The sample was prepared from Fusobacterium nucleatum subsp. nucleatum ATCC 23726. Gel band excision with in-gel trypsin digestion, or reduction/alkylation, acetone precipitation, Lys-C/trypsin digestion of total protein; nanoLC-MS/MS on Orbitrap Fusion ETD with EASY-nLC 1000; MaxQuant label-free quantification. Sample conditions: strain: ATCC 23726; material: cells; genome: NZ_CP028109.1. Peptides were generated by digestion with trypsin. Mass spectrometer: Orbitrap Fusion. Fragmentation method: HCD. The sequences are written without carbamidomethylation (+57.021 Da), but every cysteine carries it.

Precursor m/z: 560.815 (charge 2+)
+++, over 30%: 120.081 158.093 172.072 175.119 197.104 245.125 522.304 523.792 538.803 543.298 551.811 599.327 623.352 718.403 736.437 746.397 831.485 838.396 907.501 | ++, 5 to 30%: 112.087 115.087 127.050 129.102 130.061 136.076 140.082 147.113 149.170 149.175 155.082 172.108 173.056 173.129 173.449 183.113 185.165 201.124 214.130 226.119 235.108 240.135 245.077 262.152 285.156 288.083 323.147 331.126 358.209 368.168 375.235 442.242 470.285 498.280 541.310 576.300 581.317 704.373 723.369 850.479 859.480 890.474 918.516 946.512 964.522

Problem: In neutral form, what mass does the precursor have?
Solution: In daltons, 1119.615, from (m/z − 1.00728) × 2.

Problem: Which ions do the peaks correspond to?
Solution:
907.501	y(8)
175.119	y(1)
623.352	y(5)
746.397	b(7)
197.104	b(2)-NH3
551.811	prec-H2O^2
120.081	immonium F
599.327	b(6)
245.125	y(2)-NH3
831.485	a(8)
522.304	y(4)
718.403	a(7)
523.792	y(9)-NH3^2
158.093	y(1)-NH3
736.437	y(6)
859.480	b(8)
214.130	b(2)
918.516	a(9)
201.124	LS internal
262.152	y(2)
850.479	y(7)
375.235	y(3)
112.087	immonium R-NH3
173.129	LS-CO internal
581.317	b(6)-H2O
946.512	b(9)
183.113	LS-H2O internal
358.209	y(3)-NH3
498.280	b(5)
470.285	a(5)
890.474	y(8)-NH3
368.168	b(4)-NH3

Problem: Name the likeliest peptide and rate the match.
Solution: {"GRGNLTFLSR": "99%"}
Looks chimeric with: NGIDFSENVK, 2+, precursor 561.78. Ions: y(1) 147.113, b(2) 172.072, b(3) 285.156, y(5) 576.300, y(6) 723.369, y(7) 838.396